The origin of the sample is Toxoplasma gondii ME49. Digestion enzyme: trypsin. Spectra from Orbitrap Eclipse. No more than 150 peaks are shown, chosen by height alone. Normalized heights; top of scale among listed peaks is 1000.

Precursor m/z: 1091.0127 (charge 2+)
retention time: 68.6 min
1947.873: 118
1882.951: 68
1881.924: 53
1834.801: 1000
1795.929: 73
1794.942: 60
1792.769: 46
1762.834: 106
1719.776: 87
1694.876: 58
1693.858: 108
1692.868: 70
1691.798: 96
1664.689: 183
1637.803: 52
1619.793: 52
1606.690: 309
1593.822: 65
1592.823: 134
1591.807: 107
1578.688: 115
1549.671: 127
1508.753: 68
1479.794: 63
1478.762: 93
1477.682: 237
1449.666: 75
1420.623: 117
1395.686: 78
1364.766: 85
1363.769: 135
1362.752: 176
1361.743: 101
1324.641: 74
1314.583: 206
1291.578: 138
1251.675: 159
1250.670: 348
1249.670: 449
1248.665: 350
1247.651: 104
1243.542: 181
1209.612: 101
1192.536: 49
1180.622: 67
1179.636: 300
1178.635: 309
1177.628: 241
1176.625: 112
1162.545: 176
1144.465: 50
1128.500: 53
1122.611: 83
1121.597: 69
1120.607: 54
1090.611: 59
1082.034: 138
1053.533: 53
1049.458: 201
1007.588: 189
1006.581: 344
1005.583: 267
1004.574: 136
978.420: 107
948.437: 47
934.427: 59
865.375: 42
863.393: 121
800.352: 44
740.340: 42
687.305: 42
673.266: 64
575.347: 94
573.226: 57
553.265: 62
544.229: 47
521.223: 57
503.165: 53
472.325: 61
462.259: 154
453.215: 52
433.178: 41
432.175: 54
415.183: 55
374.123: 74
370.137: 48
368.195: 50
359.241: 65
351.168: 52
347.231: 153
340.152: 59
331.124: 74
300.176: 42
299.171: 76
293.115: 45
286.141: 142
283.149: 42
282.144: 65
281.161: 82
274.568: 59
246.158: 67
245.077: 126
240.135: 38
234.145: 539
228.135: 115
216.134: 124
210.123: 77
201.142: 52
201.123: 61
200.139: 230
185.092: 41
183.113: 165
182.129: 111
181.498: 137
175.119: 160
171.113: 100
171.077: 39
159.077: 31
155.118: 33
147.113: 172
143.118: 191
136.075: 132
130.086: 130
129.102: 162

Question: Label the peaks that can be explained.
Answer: y1 at 147.113 | y2 at 234.145 | y3 at 347.231 | y4 at 462.259 | y5 at 575.347 | y9 at 1053.533 | y10 at 1209.612 | y11 at 1324.641 | y12 at 1395.686 | y13 at 1508.753 | y14 at 1637.803 | y16²⁺ at 948.437 | b2 at 171.113 | b3 at 286.141 | b4 at 415.183 | b5 at 544.229 | b6 at 673.266 | b10 at 1128.500 | b11 at 1243.542 | b12 at 1314.583 | b14 at 1606.690 | b15 at 1719.776 | b16 at 1834.801 | b17 at 1947.873 | y1-H2O at 129.102 | y1-NH3 at 130.086 | y2-H2O at 216.134 | y14-H2O at 1619.793 | a2 at 143.118 | a14 at 1578.688 | internal DEEE at 503.165 | internal YELD at 521.223 | imm Y at 136.075

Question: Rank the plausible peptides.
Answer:
1. AVDEEELADRDAYELDISK | 0.99

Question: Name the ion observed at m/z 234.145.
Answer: The peak at m/z 234.145 is the ion y2, which here means the last 2 residues (SK), charge 1+.

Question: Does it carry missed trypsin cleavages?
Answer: 1 (after R10).

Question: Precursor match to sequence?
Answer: m/z (calc) = 1091.0133; error = -0.6 ppm.

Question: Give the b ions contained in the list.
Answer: b2, b3, b4, b5, b6, b10, b11, b12, b14, b15, b16 and b17.